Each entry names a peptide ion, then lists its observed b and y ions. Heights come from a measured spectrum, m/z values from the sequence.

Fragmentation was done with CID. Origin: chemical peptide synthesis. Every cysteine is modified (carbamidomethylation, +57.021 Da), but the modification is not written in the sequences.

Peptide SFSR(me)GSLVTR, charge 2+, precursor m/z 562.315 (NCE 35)
175.119 [20] [y1],
235.108 [10] [b2],
275.143 [2] [b5++],
276.167 [11] [y2],
288.179 [1] [y5++],
316.690 [1] [y6++],
322.140 [6] [b3],
375.235 [8] [y3],
401.748 [6] [y7++],
424.735 [2] [b8++],
445.264 [12] [y8++],
475.259 [15] [b9++],
488.319 [10] [y4],
492.257 [12] [b4],
518.799 [11] [y9++],
549.278 [5] [b5],
575.351 [17] [y5],
632.373 [100] [y6],
636.310 [4] [b6],
749.394 [28] [b7],
802.489 [1] [y7],
848.462 [76] [b8],
889.521 [1] [y8],
949.510 [50] [b9]

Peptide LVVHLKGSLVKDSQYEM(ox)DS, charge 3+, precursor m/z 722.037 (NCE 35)
213.160 [1] [b2],
221.077 [3] [y2],
368.112 [12] [y3],
374.247 [4] [b7++],
417.763 [1] [b8++],
449.287 [6] [b4],
474.305 [3] [b9++],
497.155 [6] [y4],
523.840 [7] [b10++],
562.371 [4] [b5],
587.887 [6] [b11++],
645.401 [26] [b12++],
660.218 [23] [y5],
665.795 [13] [y11++],
688.917 [20] [b13++],
690.466 [4] [b6],
752.946 [54] [b14++],
788.277 [3] [y6],
801.869 [3] [y14++],
834.520 [65] [b8],
858.411 [6] [y15++],
875.309 [9] [y7],
898.999 [100] [b16++],
926.941 [22] [y16++],
947.604 [3] [b9],
972.517 [83] [b17++],
976.475 [33] [y17++],
990.336 [4] [y8],
1026.009 [1] [y18++],
1030.030 [12] [b18++],
1046.672 [10] [b10],
1118.431 [4] [y9],
1217.499 [1] [y10]

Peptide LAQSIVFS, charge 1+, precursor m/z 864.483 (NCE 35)
313.187 [11] [b3],
400.219 [5] [b4],
465.271 [2] [y4],
513.303 [47] [b5],
552.303 [2] [y5],
612.372 [98] [b6],
680.361 [10] [y6],
759.440 [100] [b7]